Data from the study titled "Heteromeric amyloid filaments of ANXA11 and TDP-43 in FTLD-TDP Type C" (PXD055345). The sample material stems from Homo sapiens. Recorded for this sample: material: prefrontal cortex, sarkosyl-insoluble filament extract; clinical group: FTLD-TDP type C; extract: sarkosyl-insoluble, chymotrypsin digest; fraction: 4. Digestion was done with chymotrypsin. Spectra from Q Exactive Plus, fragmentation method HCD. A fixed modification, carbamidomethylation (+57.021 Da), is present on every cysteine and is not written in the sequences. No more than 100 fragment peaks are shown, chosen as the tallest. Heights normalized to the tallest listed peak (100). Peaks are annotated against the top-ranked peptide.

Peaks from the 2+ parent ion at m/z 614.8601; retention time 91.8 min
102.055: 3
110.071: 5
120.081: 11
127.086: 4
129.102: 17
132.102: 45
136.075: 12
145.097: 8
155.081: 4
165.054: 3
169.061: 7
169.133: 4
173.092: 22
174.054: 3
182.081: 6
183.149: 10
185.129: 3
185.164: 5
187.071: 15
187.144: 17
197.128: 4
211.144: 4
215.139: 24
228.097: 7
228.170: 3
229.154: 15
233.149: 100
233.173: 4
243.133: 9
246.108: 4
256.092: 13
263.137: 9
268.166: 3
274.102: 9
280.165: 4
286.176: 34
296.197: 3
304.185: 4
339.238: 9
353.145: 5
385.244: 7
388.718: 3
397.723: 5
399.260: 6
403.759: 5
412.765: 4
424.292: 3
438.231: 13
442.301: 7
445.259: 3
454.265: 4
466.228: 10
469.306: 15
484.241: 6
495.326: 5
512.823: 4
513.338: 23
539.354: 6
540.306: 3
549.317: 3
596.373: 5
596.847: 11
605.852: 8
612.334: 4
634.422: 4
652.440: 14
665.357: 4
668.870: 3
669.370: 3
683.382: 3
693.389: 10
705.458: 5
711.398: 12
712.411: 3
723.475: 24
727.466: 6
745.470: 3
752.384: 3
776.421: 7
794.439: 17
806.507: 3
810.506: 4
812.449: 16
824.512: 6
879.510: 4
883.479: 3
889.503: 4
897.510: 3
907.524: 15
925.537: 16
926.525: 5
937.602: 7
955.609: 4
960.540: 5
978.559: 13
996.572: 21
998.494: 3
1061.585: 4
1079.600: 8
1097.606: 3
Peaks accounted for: a1 102.055, y1 132.102, AT-28 internal 145.097, AT-18 internal 155.081, b2-18 169.061, AT internal 173.092, PI-28 internal 183.149, LA internal 185.129, b2 187.071, PI internal 211.144, y2-18 215.139, KV internal 228.170, y2 233.149, a3 246.108, b3-18 256.092, b3 274.102, y3-18 286.176, y3 304.185, PIK internal 339.238, b4-18 353.145, VTLA internal 385.244, b8-18^2 397.723, y4-18 399.260, IKVT internal 442.301, b9-18^2 454.265, b5-18 466.228, y9-18^2 469.306, b5 484.241, y10-18^2 512.823, PIKVT internal 539.354, b11-18^2 540.306, b11^2 549.317, precursor-18^2 605.852, b6 612.334, PIKVTL internal 652.440, b7-18 693.389, b7 711.398, y7-18 727.466, y7 745.470, b8-18 794.439, b8 812.449, b9-18 907.524, b9 925.537, y9-18 937.602, y9 955.609, b10-18 978.559, b10 996.572, b11-18 1079.600, b11 1097.606
Candidate: EGSPIKVTLATL
Assignment confidence: 99%
Also possible: none found
PTMs: none
Elemental formula: C55H97N13O18
Theoretical neutral mass: 1227.7075 Da
Error: -1.5 ppm
Bond coverage: 9 of 11
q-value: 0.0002
Source protein: Nucleophosmin (NPM1, P06748)
Location: 68-79
Measured neutral mass: 1227.706 Da